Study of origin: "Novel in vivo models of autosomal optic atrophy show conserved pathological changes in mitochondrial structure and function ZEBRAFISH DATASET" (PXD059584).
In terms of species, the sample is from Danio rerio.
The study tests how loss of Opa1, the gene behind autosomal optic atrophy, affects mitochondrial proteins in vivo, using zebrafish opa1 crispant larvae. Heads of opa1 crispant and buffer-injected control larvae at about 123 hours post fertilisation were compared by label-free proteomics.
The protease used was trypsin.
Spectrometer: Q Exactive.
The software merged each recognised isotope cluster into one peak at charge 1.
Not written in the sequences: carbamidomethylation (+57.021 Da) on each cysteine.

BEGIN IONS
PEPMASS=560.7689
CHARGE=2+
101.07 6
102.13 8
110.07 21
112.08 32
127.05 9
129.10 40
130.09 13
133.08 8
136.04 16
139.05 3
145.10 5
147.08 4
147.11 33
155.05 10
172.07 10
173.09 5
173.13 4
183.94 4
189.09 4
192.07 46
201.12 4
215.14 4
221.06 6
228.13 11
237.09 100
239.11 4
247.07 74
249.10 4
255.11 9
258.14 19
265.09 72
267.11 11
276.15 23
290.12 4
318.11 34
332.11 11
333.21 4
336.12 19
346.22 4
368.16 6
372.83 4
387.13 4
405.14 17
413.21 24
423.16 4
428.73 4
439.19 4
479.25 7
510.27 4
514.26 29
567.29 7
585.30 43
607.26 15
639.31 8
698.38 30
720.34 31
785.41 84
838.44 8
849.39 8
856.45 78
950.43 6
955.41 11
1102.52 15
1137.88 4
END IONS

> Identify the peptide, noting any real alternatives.
1) M[Dioxidation]TASLATHEK: fairly confident, 90%

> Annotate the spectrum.
147.11 y1+ +K | 276.15 y2+ +E | 413.21 y3+ +H | 514.26 y4+ +T | 585.30 y5+ +A | 698.38 y6+ +L | 785.41 y7+ +S | 856.45 y8+ +A | 428.73 y8++ | 479.25 y9++ +T | 265.09 b2+ +M[Dioxidation]T | 336.12 b3+ +A | 423.16 b4+ +S | 129.10 y1-H2O+ | 130.09 y1-NH3+ | 258.14 y2-H2O+ | 567.29 y5-H2O+ | 838.44 y8-H2O+ | 247.07 b2-H2O+ | 318.11 b3-H2O+ | 405.14 b4-H2O+ | 136.04 a1+ | 237.09 a2+ | 145.10 int. TA-CO | 173.09 int. TA | 173.13 int. SL-CO | 201.12 int. SL | 239.11 int. TH | 249.10 int. HE-H2O | 267.11 int. HE | 368.16 int. THE | 110.07 imm H